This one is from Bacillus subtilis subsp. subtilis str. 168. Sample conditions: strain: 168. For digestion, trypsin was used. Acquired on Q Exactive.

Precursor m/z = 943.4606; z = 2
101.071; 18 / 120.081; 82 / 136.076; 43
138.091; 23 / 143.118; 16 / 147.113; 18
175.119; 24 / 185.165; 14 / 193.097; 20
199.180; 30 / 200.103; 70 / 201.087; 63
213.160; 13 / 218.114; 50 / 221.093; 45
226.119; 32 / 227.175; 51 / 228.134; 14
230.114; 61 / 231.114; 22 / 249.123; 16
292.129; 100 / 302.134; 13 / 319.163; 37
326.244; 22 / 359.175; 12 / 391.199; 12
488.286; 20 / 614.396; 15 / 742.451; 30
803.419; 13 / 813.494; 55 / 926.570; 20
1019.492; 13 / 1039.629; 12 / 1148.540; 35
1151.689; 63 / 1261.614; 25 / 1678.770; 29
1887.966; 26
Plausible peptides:
- GYAVGQFNLNNLEFTQA, probability 85%
Modifications: none
Formula: C85H124N22O27
Mass error: +3.2 ppm
Intensity explained: 44%
Backbone bonds with an ion: 5 of 16
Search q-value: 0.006
Protein match: Probable fructose-bisphosphate aldolase (fbaA, P13243)
Position in protein: 17-33
Measured neutral mass: 1884.907 Da
Residues the ladder does not order: G1-Y2, G5-F14, Q16-A17
Peak annotations:
292.129 → b_3
120.081 → imm(F)
200.103 → y_2-H2O
201.087 → y_2-NH3
218.114 → y_2
221.093 → b_2
136.076 → imm(Y)
319.163 → y_3
193.097 → a_2
101.071 → imm(Q)
228.134 → internal AVG
302.134 → y_3-NH3
391.199 → b_4